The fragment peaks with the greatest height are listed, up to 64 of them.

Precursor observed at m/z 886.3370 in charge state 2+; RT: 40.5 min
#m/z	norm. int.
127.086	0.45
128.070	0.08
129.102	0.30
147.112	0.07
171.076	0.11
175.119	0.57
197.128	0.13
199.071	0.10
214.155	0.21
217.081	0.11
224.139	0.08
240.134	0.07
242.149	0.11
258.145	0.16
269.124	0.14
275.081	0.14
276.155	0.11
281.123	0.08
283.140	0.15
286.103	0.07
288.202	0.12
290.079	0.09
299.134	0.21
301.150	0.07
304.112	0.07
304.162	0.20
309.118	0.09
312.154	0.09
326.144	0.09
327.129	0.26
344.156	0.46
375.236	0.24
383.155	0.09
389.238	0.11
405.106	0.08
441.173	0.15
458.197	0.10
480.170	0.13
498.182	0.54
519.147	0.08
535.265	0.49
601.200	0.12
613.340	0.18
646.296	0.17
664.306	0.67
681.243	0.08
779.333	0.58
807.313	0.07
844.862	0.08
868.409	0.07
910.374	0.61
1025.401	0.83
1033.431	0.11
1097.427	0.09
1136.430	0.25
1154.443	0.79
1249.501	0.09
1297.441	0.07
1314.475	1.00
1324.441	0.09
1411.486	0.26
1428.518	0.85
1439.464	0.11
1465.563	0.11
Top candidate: [Carbamyl]-DGKNC[Carbamidomethyl]EDMDEC[Carbamidomethyl]SIR, 0.99
PTMs: carbamylation on the N-terminus, carbamidomethylation on C5 and carbamidomethylation on C11
Theoretical neutral mass: 1770.6607 Da
Error: -0.7 ppm
Bonds covered: 12 of 13
Species: Homo sapiens
Precursor neutral mass: 1770.659 Da
Residues whose order the peaks leave open: G2-K3
Fragment annotation:
* 175.12 = y_1+
* 288.20 = y_2+
* 375.24 = y_3+
* 535.27 = y_4+
* 664.31 = y_5+
* 779.33 = y_6+
* 910.37 = y_7+
* 1025.40 = y_8+
* 1154.44 = y_9+
* 1314.48 = y_10+
* 1428.52 = y_11+
* 807.31 = y_13++
* 344.16 = b_3+
* 458.20 = b_4+
* 646.30 = y_5-H2O+
* 1136.43 = y_9-H2O+
* 1297.44 = y_10-NH3+
* 1411.49 = y_11-NH3+
* 326.14 = b_3-H2O+
* 327.13 = b_3-NH3+
* 441.17 = b_4-NH3+
* 601.20 = b_5-NH3+
* 275.08 = int(NC[Carbamidomethyl])
* 290.08 = int(C[Carbamidomethyl]E)
* 405.11 = int(C[Carbamidomethyl]ED)
* 519.15 = int(NC[Carbamidomethyl]ED)

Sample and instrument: In terms of species, the sample is from Homo sapiens. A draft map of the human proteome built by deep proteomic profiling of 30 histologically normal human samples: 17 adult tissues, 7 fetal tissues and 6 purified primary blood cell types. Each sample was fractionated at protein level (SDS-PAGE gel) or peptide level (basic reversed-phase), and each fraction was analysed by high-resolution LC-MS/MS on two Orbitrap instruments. Sample details: clinical group: histologically normal; time: adult; material: gallbladder; extract: basic reversed-phase peptide fractionation; method: basic reversed-phase fractionation, LTQ Orbitrap Elite; fraction: 09. The enzyme used for digestion was trypsin. The data were collected using HCD fragmentation.